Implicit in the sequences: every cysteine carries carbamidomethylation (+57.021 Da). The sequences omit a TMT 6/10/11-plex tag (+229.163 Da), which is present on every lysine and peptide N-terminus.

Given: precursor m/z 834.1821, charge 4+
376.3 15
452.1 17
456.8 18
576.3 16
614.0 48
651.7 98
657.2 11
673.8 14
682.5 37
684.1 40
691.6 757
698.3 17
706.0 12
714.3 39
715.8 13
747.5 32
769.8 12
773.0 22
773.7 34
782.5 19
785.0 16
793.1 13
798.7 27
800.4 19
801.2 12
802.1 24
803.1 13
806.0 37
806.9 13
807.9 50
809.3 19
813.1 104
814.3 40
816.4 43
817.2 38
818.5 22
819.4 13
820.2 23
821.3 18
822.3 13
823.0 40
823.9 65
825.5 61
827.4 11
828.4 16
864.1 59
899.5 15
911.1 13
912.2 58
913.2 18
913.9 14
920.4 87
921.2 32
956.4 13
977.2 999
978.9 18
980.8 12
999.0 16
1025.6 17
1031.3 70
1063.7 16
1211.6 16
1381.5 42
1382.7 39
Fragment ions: y6 = 684.1, y8 = 912.2, y13 = 1381.5, y13(2+) = 691.6, b14(2+) = 920.4, b15(2+) = 977.2, b15(3+) = 651.7, y8+i = 913.2, y13+i = 1382.7
Top hit: YPELPAREELPSDLLPPTSSPMPSPMPR (90%)
Calculated monoisotopic mass: 3332.6988 Da | Mass error: +0.2 ppm | Share of listed intensity explained: 60% | Backbone bonds with an ion: 4 of 27 | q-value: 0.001 | Order taken from the database: Y1-L14, P16-S20, P21-M22, P23-R28

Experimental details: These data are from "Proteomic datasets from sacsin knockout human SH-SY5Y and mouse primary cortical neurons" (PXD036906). Species of origin: Mus musculus. The protease here was trypsin. The experiment used CID for fragmentation. Fragment tolerance: 0.5 m/z.